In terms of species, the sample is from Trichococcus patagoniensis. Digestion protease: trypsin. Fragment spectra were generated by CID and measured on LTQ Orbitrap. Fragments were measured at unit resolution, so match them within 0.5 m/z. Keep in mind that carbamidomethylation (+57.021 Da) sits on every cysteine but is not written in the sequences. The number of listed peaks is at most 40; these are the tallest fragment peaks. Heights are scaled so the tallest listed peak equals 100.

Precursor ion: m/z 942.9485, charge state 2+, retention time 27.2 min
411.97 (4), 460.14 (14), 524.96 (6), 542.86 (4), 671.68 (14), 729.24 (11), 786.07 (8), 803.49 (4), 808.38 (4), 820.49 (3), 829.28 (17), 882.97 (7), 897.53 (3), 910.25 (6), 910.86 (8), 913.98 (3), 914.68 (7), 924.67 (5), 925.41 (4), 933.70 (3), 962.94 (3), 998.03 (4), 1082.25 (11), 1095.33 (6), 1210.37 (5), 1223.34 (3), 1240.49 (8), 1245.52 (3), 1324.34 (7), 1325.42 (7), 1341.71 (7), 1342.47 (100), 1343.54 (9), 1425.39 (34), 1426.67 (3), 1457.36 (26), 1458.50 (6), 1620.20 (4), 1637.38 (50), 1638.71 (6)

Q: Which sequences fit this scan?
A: GGISIDPYCNYGKPDTK
Certainty: confident
Not ruled out: -

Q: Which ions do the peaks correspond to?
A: {"460.14": "y4", "524.96": "b6-H2O", "671.68": "y11^2+", "729.24": "y12^2+", "808.38": "y7", "829.28": "y14^2+", "933.70": "precursor-H2O^2+", "1082.25": "y9", "1223.34": "b11-NH3", "1240.49": "b11", "1245.52": "y10", "1324.34": "y11-H2O", "1325.42": "y11-NH3", "1342.47": "y11", "1343.54": "y11 isotope", "1425.39": "b13", "1457.36": "y12", "1458.50": "y12 isotope", "1637.38": "b15"}